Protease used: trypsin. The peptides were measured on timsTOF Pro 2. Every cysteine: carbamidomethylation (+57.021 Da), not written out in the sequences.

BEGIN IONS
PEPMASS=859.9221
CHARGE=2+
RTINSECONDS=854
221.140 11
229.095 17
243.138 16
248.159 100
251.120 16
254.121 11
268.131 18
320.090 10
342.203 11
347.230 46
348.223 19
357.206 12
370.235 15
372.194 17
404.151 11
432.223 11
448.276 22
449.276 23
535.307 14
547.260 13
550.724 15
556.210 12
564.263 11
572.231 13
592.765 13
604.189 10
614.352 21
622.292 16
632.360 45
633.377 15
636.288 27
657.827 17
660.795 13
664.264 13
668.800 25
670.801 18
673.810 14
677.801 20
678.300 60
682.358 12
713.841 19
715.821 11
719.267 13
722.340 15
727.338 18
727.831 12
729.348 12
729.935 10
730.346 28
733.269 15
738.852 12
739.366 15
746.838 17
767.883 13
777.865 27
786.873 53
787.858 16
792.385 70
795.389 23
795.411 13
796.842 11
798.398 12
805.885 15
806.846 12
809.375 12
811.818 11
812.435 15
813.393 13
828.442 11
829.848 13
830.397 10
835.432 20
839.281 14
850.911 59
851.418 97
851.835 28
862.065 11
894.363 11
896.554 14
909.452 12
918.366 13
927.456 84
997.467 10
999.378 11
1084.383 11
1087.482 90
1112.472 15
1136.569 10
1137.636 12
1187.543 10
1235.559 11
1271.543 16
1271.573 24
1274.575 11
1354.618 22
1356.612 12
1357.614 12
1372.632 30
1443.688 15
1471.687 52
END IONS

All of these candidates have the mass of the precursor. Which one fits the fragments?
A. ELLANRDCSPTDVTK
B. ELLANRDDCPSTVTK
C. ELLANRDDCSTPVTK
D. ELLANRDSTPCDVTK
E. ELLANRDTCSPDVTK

Answer: B

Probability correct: 98%
Fragment ions: 243.138 [b2]; 248.159 [y2]; 347.230 [y3]; 448.276 [y4]; 535.307 [y5]; 592.765 [b10^2]; 614.352 [y6-18]; 632.360 [y6]; 636.288 [b11^2]; 673.810 [y12-17^2]; 677.801 [b12-18^2]; 678.300 [b12-17^2]; 727.338 [b13-18^2]; 727.831 [b13-17^2]; 730.346 [y13-17^2]; 738.852 [y13^2]; 777.865 [b14-18^2]; 786.873 [b14^2]; 792.385 [y7]; 795.389 [b7-17]; 795.411 [y14^2]; 812.435 [b7]; 850.911 [precursor-18^2]; 851.418 [precursor-17^2]; 909.452 [b8-18]; 927.456 [b8]; 1087.482 [b9]; 1271.573 [b11]; 1274.575 [y11-18]; 1354.618 [b12-18]; 1372.632 [b12]; 1443.688 [a13]; 1471.687 [b13]